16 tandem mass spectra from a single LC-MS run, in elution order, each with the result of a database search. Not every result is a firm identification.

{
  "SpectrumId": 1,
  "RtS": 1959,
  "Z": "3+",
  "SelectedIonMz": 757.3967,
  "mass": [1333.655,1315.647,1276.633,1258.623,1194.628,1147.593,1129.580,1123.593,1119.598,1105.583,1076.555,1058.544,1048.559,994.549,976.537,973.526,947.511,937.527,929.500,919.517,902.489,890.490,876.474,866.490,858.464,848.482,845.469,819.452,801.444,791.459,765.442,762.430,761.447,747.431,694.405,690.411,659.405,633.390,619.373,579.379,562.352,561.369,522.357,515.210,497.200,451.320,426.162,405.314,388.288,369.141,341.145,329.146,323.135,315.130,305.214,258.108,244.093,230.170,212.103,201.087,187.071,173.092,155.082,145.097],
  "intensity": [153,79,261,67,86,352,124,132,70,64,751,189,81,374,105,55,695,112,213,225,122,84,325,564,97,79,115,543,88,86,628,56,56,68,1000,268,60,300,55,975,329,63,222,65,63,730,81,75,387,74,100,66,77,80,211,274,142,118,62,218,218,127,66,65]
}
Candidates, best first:
#1 K[TMTpro]EAGEGAEAEGATADGAK[TMTpro] - very likely
Precursor mass error: -0.0 ppm | Observed mass: 2269.168 Da | Order not shown by the fragments: K1-E2
Peak labels:
145.097,int. AT-CO
155.082,int. AT-H2O
173.092,int. AT
187.071,int. GE
201.087,int. EA
244.093,int. GEG
258.108,int. EAG
305.214,intact tag
315.130,int. AGEG
329.146,int. GAEA
405.314,a1
451.320,y1
522.357,y2
561.369,y3-H2O
562.352,b2
579.379,y3
633.390,b3
690.411,b4
694.405,y4
747.431,y5-H2O
765.442,y5
791.459,a5
801.444,b5-H2O
819.452,b5
848.482,y6-H2O
858.464,b6-H2O
866.490,y6
876.474,b6
919.517,y7-H2O
929.500,b7-H2O
937.527,y7
947.511,b7
976.537,y8-H2O
994.549,y8
1048.559,a8
1058.544,b8-H2O
1076.555,b8
1105.583,y9-H2O
1119.598,a9
1123.593,y9
1129.580,b9-H2O
1147.593,b9
1194.628,y10
1258.623,b10-H2O
1276.633,b10
1315.647,b11-H2O
1333.655,b11

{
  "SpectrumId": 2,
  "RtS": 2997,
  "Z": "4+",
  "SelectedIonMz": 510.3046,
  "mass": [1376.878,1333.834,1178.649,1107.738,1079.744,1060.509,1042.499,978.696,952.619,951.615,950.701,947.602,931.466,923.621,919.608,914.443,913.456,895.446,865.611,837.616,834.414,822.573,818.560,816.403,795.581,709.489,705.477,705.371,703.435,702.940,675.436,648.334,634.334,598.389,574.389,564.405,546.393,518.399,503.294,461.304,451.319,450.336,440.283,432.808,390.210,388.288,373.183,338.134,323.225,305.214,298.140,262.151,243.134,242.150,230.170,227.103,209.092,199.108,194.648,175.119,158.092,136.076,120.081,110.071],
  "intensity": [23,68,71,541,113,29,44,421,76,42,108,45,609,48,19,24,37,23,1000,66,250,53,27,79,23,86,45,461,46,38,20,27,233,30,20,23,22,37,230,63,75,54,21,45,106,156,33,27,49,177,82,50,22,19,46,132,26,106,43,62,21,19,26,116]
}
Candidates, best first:
#1 K[TMTpro]K[TMTpro]IEPEAMLQSR - very likely
#2 [TMTpro]-KK[TMTpro]IEPEAMLQSR - long shot
Positional isomers that this scan does not fully resolve.
Precursor mass error: -0.4 ppm | Observed mass: 2037.189 Da | Order not shown by the fragments: none
Peak labels for the first candidate:
158.092,y1-NH3
175.119,y1
199.108,int. EP-CO
209.092,int. EP-H2O
227.103,int. EP
242.150,int. LQ
243.134,int. IE
262.151,y2
298.140,int. PEA
305.214,intact tag
373.183,y3-NH3
390.210,y3
503.294,y4
518.399,int. K[TMTpro]I-CO
546.393,int. K[TMTpro]I
634.334,y5
675.436,int. K[TMTpro]IE
702.940,b7^2
705.371,y6
816.403,y7-H2O
834.414,y7
837.616,a2
865.611,b2
913.456,y8-H2O
914.443,y8-NH3
931.466,y8
950.701,a3
978.696,b3
1042.499,y9-H2O
1060.509,y9
1079.744,a4
1107.738,b4
1333.834,b6

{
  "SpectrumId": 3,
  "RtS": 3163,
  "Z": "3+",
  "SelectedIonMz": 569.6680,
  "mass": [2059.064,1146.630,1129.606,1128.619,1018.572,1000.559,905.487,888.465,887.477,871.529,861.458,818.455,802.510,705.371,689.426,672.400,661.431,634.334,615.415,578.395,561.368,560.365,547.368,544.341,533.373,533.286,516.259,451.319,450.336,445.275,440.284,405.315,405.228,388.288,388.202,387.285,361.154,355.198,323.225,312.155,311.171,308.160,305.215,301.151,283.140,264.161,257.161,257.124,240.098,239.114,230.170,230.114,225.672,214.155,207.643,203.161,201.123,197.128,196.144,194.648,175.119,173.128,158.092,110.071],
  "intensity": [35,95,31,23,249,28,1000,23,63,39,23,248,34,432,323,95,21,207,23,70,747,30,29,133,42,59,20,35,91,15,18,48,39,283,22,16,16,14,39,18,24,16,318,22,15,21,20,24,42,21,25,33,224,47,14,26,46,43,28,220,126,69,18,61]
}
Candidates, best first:
#1 K[TMTpro]QQISLATQMVR - very likely
#2 [TMTpro]-KQQISLATQMVR - long shot
Positional isomers that this scan does not fully resolve.
Precursor mass error: -0.7 ppm | Observed mass: 1705.982 Da | Order not shown by the fragments: K1-Q2, M10-V11
Peak labels for the first candidate:
158.092,y1-NH3
173.128,int. IS-CO
175.119,y1
201.123,int. IS
230.114,int. TQ
257.124,int. QQ
257.161,y2-NH3
283.140,int. ATQ-H2O
301.151,int. ATQ
305.215,intact tag
361.154,int. TQM
388.202,y3-NH3
405.228,y3
405.315,a1
445.275,b5^2
516.259,y4-NH3
533.286,y4
533.373,a2
544.341,b2-NH3
561.368,b2
634.334,y5
661.431,a3
672.400,b3-NH3
689.426,b3
705.371,y6
802.510,b4
818.455,y7
871.529,b5-H2O
887.477,y8-H2O
888.465,y8-NH3
905.487,y8
1000.559,y9-H2O
1018.572,y9
1128.619,y10-H2O
1129.606,y10-NH3
1146.630,y10

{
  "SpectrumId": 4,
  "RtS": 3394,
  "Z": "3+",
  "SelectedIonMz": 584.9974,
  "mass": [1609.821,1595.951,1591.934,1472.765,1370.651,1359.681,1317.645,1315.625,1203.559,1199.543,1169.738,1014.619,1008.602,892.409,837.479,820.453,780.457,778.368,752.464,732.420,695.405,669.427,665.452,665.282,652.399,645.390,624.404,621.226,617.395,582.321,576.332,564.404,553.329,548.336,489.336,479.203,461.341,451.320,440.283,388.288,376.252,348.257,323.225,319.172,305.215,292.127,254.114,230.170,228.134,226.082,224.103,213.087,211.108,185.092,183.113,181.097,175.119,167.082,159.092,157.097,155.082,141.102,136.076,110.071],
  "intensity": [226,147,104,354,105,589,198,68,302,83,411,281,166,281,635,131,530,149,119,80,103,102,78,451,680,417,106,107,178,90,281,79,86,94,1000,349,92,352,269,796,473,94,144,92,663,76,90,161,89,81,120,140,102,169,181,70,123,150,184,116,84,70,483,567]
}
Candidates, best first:
#1 [TMTpro]-AIYQGPSSPD[Dehydrated]K[TMTpro] - very likely
Precursor mass error: +0.0 ppm | Observed mass: 1751.970 Da | Order not shown by the fragments: P6-S7
Peak labels:
136.076,imm(Y)
305.215,intact tag
348.257,a1
376.252,b1
451.320,y1
461.341,a2
489.336,b2
548.336,y2
624.404,a3
645.390,y3
652.399,b3
732.420,y4
752.464,a4
780.457,b4
820.453,b5-NH3
837.479,b5

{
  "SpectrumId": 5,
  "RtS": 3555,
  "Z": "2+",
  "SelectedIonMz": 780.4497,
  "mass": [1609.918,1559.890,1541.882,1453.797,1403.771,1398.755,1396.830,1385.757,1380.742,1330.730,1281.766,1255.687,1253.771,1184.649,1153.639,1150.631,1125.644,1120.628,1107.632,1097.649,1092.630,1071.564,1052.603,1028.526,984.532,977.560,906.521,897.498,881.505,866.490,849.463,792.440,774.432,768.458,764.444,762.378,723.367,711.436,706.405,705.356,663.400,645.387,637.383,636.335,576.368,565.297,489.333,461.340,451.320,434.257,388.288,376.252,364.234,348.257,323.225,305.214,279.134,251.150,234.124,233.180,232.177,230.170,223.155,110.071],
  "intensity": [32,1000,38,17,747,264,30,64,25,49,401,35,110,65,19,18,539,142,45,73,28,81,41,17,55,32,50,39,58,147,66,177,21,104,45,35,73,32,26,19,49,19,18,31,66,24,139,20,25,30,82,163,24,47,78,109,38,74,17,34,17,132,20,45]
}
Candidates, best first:
#1 [TMTpro]-ALSSEGK[TMTpro]PY - near certain
Precursor mass error: -0.2 ppm | Observed mass: 1558.885 Da | Termini: one end was not made by the enzyme | Order not shown by the fragments: P8-Y9
Peak labels:
279.134,y2
305.214,intact tag
348.257,a1
376.252,b1
461.340,a2
489.333,b2
576.368,b3
645.387,b4-H2O
663.400,b4
706.405,int. SEGK[TMTpro]
711.436,y3
764.444,a5
768.458,y4
774.432,b5-H2O
792.440,b5
849.463,b6
897.498,y5
984.532,y6
1071.564,y7
1184.649,y8
1253.771,a7
1281.766,b7
1559.890,prec

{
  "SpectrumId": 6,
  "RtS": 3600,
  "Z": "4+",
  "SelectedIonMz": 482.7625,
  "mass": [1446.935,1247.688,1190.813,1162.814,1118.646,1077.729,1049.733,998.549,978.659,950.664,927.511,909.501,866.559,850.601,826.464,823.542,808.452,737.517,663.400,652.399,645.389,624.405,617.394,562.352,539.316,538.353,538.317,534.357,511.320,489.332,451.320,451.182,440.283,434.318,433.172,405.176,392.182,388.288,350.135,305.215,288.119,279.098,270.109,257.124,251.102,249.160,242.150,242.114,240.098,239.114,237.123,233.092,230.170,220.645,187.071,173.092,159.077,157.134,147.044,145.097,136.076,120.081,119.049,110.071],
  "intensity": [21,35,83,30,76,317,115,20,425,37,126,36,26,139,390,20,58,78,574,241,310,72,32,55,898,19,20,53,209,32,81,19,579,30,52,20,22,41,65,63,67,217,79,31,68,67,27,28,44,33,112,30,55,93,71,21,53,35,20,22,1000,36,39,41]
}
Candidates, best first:
#1 [TMTpro]-YALYDATYET[Dehydrated]K[TMTpro] - very likely
#2 [TMTpro]-YALYDATYE[Dehydrated]TK[TMTpro] - long shot
Positional isomers that this scan does not fully resolve.
Precursor mass error: -0.8 ppm | Observed mass: 1927.021 Da | Order not shown by the fragments: Y1-A2, Y4-D5
Peak labels for the first candidate:
136.076,imm(Y)
145.097,int. AT-CO
159.077,int. DA-CO
173.092,int. AT
187.071,int. DA
251.102,int. YD-CO
270.109,int. DAT-H2O
279.098,int. YD
288.119,int. DAT
305.215,intact tag
350.135,int. YDA
392.182,int. LYD
440.283,a1
451.182,int. YDAT
451.320,y1
511.320,a2
534.357,y2
539.316,b2
624.405,a3
645.389,y3-H2O
652.399,b3
663.400,y3
808.452,y4-H2O
826.464,y4
909.501,y5-H2O
927.511,y5
998.549,y6

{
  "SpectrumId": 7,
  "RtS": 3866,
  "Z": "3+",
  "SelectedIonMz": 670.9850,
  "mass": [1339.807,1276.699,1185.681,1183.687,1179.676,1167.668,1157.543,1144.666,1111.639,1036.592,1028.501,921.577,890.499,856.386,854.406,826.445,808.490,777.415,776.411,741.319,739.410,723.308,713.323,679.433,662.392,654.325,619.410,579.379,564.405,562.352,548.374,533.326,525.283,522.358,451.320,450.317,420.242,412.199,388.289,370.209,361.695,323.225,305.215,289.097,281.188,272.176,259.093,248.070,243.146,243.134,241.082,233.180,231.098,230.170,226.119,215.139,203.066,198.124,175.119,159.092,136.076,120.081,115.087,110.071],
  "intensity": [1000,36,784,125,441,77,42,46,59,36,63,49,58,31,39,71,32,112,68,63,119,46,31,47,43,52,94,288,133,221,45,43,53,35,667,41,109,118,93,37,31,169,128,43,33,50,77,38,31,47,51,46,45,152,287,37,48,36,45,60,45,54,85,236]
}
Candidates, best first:
#1 EEAPQWLESDSC[Carbamidomethyl]QK[TMTpro] - near certain
Precursor mass error: +0.3 ppm | Observed mass: 2009.933 Da | Order not shown by the fragments: A3-W6, S9-D10
Peak labels:
159.092,imm(W)
231.098,a2
241.082,b2-H2O
259.093,b2
305.215,intact tag
361.695,y3-NH3^2
370.209,y3^2
412.199,int. PQW
451.320,y1
525.283,int. PQWL
562.352,y2-NH3
579.379,y2
654.325,int. PQWLE
713.323,a6
723.308,b6-H2O
739.410,y3
741.319,b6
826.445,y4
854.406,b7
1028.501,y6
1157.543,y7

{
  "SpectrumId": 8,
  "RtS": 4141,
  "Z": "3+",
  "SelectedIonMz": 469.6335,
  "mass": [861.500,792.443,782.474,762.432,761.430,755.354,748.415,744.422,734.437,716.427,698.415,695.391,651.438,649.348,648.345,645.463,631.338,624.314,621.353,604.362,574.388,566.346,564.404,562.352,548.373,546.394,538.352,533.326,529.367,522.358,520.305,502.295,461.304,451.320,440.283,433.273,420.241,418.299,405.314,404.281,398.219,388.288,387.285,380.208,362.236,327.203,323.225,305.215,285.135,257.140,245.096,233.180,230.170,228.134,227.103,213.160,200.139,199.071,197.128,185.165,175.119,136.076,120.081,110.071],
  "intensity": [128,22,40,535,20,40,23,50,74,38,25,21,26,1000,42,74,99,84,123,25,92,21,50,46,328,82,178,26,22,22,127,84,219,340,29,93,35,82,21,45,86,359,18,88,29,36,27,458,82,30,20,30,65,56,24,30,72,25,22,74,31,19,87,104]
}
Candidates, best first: not identified
Observed mass: 1405.879 Da

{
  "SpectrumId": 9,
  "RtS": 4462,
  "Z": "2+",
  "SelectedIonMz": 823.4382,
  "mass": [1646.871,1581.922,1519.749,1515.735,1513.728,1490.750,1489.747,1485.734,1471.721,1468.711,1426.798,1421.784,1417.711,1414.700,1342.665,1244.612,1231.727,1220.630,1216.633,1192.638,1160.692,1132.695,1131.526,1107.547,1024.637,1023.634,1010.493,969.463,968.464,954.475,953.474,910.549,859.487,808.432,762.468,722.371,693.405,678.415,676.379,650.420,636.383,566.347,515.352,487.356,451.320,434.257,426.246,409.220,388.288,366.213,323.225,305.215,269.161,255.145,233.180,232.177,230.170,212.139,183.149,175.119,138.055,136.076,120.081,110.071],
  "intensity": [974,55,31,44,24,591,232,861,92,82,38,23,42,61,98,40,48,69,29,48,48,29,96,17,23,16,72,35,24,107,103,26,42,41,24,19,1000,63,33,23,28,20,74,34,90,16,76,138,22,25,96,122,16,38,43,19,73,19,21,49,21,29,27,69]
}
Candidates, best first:
#1 [TMTpro]-PLYC[Carbamidomethyl]DGPLPGPR - near certain
Precursor mass error: -0.0 ppm | Observed mass: 1644.862 Da | Order not shown by the fragments: P9-P11
Peak labels:
136.076,imm(Y)
175.119,y1
255.145,y2-NH3
305.215,intact tag
409.220,y4-NH3
426.246,y4
487.356,a2
515.352,b2
636.383,y6
650.420,a3
676.379,y7-NH3
678.415,b3
693.405,y7
808.432,y8
953.474,b5
954.475,b5 iso1
968.464,y9
1010.493,b6
1107.547,b7
1131.526,y10
1192.638,a8
1220.630,b8
1244.612,y11

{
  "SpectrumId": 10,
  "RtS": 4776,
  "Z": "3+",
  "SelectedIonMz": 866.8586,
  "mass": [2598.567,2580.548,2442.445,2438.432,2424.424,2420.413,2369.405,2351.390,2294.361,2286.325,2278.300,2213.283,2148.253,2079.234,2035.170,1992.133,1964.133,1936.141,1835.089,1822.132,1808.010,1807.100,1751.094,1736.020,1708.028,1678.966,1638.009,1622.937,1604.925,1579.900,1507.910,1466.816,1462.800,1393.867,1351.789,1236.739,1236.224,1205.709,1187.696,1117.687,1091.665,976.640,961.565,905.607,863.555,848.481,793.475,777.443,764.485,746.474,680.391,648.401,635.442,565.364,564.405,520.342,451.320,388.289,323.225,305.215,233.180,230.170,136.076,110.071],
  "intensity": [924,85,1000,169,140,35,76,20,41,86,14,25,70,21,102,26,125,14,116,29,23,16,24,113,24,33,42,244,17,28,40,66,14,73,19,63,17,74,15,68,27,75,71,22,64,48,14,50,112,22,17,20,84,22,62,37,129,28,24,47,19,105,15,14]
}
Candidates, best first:
#1 SK[TMTpro]QEALK[TMTpro]NDLVEALK[TMTpro] - near certain
Precursor mass error: -1.3 ppm | Observed mass: 2597.554 Da | Order not shown by the fragments: S1-K2
Peak labels:
305.215,intact tag
451.320,y1
520.342,b2
564.405,y2
635.442,y3
648.401,b3
746.474,y4-H2O
764.485,y4
777.443,b4
848.481,b5
863.555,y5
961.565,b6
976.640,y6
1091.665,y7
1187.696,y8-H2O
1205.709,y8
1393.867,b7
1507.910,b8
1604.925,b9-H2O
1622.937,b9
1638.009,y9
1708.028,a10
1736.020,b10
1751.094,y10
1807.100,a11
1822.132,y11
1835.089,b11
1936.141,a12
1964.133,b12
2035.170,b13
2079.234,y13
2148.253,b14
2598.567,prec

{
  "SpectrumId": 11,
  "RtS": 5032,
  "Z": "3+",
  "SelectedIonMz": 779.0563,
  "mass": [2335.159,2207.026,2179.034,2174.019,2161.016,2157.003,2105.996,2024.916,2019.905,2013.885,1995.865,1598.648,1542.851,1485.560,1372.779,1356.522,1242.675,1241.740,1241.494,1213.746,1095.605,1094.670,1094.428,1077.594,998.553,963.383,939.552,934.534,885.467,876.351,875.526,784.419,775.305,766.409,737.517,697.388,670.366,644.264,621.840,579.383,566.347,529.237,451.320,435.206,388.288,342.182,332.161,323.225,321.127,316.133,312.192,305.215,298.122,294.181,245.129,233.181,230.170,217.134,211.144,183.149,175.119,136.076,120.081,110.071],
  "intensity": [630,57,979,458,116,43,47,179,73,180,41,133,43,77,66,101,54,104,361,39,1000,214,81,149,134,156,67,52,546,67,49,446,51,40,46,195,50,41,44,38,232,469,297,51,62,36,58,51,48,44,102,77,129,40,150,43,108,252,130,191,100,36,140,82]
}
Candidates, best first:
#1 [TMTpro]-K[TMTpro]LEDFMSTMDAN[Ammonia-loss]GER - likely
Observed mass: 2334.147 Da
Peak labels:
120.081,imm(F)
175.119,y1
305.215,intact tag
529.237,y5
644.264,y6
737.517,b1
775.305,y7
876.351,y8
963.383,y9
1094.428,y10
1094.670,b4
1213.746,a5
1241.494,y11
1241.740,b5
1356.522,y12
1372.779,b6
1485.560,y13
1542.851,b8-H2O
1598.648,y14
2335.159,prec

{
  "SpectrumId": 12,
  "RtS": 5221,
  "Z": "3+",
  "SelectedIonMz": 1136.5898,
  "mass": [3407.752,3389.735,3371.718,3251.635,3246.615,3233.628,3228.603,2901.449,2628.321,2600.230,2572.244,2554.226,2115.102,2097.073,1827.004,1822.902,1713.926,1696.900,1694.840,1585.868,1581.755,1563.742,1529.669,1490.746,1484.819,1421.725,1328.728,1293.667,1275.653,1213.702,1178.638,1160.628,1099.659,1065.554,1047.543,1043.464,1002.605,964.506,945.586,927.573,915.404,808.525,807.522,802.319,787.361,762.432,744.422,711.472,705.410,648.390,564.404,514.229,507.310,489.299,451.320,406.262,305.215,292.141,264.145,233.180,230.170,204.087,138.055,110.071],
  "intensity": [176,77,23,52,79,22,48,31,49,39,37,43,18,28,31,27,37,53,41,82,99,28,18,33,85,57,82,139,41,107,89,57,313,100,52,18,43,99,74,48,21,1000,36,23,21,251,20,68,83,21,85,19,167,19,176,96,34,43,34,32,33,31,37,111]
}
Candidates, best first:
#1 [TMTpro]-TTPTGW[Oxidation]TLDQC[Carbamidomethyl]IQTGVDNPGHPFIK[TMTpro] - very likely
Precursor mass error: -0.0 ppm | Observed mass: 3406.748 Da | Order not shown by the fragments: P3-T4, G15-V16
Peak labels:
110.071,imm(H)
292.141,int. PGH
305.215,intact tag
406.262,b1
451.320,y1
489.299,b2-H2O
507.310,b2
564.404,y2
705.410,b4
711.472,y3
744.422,b5-H2O
762.432,b5
808.525,y4
945.586,y5
964.506,b6
1002.605,y6
1047.543,b7-H2O
1065.554,b7
1099.659,y7
1160.628,b8-H2O
1178.638,b8
1213.702,y8
1275.653,b9-H2O
1293.667,b9
1328.728,y9
1421.725,b10
1484.819,y11
1563.742,b11-H2O
1581.755,b11
1585.868,y12
1694.840,b12
1696.900,y13-NH3
1713.926,y13
1822.902,b13
1827.004,y14
2097.073,y16-H2O
2115.102,y16
2572.244,a21
2600.230,b21
2628.321,y20-H2O
2901.449,y23
3407.752,prec

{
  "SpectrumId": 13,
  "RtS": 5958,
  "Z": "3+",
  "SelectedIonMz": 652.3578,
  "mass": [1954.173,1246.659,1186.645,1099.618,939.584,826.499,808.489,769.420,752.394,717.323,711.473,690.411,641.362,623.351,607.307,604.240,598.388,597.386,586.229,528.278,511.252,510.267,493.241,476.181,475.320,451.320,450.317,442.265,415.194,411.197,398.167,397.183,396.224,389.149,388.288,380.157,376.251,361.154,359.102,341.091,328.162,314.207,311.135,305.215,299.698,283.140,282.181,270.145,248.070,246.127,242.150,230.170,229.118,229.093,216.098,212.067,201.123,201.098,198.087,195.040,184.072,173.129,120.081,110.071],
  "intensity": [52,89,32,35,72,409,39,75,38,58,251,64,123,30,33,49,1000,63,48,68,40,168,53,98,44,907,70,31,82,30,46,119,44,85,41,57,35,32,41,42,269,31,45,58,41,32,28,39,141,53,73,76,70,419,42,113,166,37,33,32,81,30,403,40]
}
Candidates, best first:
#1 NNVSLLQSC[Carbamidomethyl]IDLFK[TMTpro] - near certain
Precursor mass error: -0.1 ppm | Observed mass: 1954.052 Da | Order not shown by the fragments: none
Peak labels:
120.081,imm(F)
173.129,int. SL-CO
198.087,int. QS-H2O
201.098,a2
201.123,int. SL
212.067,b2-NH3
216.098,int. QS
229.093,b2
229.118,int. ID
242.150,int. LQ
248.070,int. SC[Carbamidomethyl]
299.698,y2^2
305.215,intact tag
311.135,b3-NH3
314.207,int. SLL
328.162,b3
361.154,int. SC[Carbamidomethyl]I
389.149,int. C[Carbamidomethyl]ID
397.183,b4-H2O
398.167,b4-NH3
415.194,b4
442.265,int. SLLQ
451.320,y1
476.181,int. SC[Carbamidomethyl]ID
510.267,b5-H2O
511.252,b5-NH3
528.278,b5
598.388,y2
623.351,b6-H2O
641.362,b6
711.473,y3
752.394,b7-NH3
769.420,b7
808.489,y4-H2O
826.499,y4
939.584,y5
1099.618,y6
1186.645,y7

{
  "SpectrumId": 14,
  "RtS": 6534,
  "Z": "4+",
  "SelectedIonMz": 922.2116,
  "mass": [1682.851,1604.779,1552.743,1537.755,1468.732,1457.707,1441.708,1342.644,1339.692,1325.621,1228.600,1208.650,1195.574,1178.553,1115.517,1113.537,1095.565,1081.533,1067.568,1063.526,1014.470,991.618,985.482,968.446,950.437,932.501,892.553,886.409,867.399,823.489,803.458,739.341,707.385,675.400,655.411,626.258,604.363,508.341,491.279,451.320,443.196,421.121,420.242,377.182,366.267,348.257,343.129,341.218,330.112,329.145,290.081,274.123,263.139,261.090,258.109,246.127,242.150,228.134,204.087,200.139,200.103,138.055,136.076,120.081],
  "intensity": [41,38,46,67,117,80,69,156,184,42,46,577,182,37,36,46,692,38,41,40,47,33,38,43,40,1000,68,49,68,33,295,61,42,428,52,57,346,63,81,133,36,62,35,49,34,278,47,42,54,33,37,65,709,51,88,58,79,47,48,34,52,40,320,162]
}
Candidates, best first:
#1 [TMTpro]-DALAQEYLMEC[Carbamidomethyl]IIQVFPDEFHLQTLNPF - near certain
Precursor mass error: +0.1 ppm | Observed mass: 3684.817 Da | Termini: one end was not made by the enzyme | Order not shown by the fragments: C11-V15, P17-L25, P27-F28
Peak labels:
120.081,imm(F)
136.076,imm(Y)
200.103,int. AQ
200.139,int. QV-CO
228.134,int. QV
242.150,int. IQ
246.127,int. C[Carbamidomethyl]I-CO
258.109,int. QE
261.090,int. ME
263.139,y2
274.123,int. C[Carbamidomethyl]I
290.081,int. EC[Carbamidomethyl]
329.145,int. AQE
341.218,int. IQV
377.182,y3
420.242,b1
421.121,int. MEC[Carbamidomethyl]
491.279,b2
604.363,b3
626.258,int. PDEFH
675.400,b4
739.341,int. PDEFHL
803.458,b5
932.501,b6
1067.568,a7
1095.565,b7
1208.650,b8
1228.600,y10-NH3
1339.692,b9
1342.644,y11-H2O
1457.707,y12
1468.732,b10
1604.779,y13

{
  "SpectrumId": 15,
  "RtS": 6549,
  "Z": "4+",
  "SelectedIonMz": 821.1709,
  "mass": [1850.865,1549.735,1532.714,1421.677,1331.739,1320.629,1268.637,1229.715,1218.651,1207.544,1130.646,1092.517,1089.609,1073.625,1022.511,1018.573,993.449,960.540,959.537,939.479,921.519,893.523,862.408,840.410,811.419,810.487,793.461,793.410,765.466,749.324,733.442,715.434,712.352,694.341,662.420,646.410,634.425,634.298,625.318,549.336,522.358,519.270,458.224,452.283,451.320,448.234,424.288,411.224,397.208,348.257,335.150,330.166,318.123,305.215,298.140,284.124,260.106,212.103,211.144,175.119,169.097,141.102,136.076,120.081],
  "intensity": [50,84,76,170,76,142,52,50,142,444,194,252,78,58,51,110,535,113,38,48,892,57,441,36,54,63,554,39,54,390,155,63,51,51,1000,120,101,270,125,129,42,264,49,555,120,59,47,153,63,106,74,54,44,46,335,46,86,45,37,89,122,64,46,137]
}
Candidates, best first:
#1 [TMTpro]-FPLMQPAELVDSVQTLDVMLDDALC[Carbamidomethyl]R selected as M+1 - near certain
Observed mass: 3280.654 Da (M+1 peak) | Order not shown by the fragments: D11-V13
Peak labels:
120.081,imm(F)
141.102,int. PA-CO
169.097,int. PA
175.119,y1
211.144,int. PL
260.106,int. MQ
298.140,int. PAE
305.215,intact tag
318.123,y2-NH3
330.166,int. TLD
335.150,y2
411.224,int. PAEL
424.288,a1
448.234,y3
452.283,b1
458.224,int. QTLD
519.270,y4
549.336,b2
625.318,int. PAELVD
634.298,y5
634.425,a3
662.420,b3
749.324,y6
765.466,a4
793.461,b4
862.408,y7
893.523,a5
921.519,b5
993.449,y8
1018.573,b6
1089.609,b7
1092.517,y9
1207.544,y10
1218.651,b8
1320.629,y11
1331.739,b9
1421.677,y12
1532.714,y13-NH3
1549.735,y13
1850.865,y16

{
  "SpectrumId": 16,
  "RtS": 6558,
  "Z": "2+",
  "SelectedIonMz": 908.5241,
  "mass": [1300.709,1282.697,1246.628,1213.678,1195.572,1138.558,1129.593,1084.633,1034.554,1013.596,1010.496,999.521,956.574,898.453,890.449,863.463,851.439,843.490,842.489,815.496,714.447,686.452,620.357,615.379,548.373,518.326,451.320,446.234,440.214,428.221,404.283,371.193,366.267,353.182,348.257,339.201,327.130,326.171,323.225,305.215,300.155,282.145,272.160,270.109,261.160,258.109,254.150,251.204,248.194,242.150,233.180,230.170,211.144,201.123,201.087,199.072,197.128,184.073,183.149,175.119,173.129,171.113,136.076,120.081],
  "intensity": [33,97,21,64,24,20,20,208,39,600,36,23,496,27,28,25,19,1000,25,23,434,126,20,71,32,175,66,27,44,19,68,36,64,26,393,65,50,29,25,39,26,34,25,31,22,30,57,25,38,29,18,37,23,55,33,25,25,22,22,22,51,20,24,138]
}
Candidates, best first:
#1 [TMTpro]-VNPVEIGAESLASLL - near certain
Precursor mass error: +1.2 ppm | Observed mass: 1815.034 Da | Termini: one end was not made by the enzyme | Order not shown by the fragments: L11-L15
Peak labels:
171.113,int. IG
173.129,int. SL-CO
197.128,int. PV
201.087,int. AE
201.123,int. SL
242.150,int. IGA
254.150,int. SLA-H2O
258.109,int. GAE
272.160,int. SLA
282.145,int. EIG-H2O
300.155,int. EIG
305.215,intact tag
326.171,int. PVE
371.193,int. EIGA
404.283,b1
440.214,int. NPVE
518.326,b2
615.379,b3
686.452,a4
714.447,b4
815.496,a5
843.490,b5
956.574,b6
1013.596,b7
1084.633,b8
1213.678,b9
1282.697,b10-H2O
1300.709,b10

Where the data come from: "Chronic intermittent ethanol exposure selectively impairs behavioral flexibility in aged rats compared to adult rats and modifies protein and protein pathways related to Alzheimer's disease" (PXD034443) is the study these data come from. The sample is from Rattus norvegicus. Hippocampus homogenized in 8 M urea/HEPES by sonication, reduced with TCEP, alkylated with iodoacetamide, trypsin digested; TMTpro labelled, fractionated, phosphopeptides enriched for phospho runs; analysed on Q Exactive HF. Sample details: material: hippocampus; time: young adult (8 weeks old at start); tmt mix: ethanol gavage and water gavage rats; fraction: 5. Protease for the digest: trypsin. Spectra from Q Exactive HF.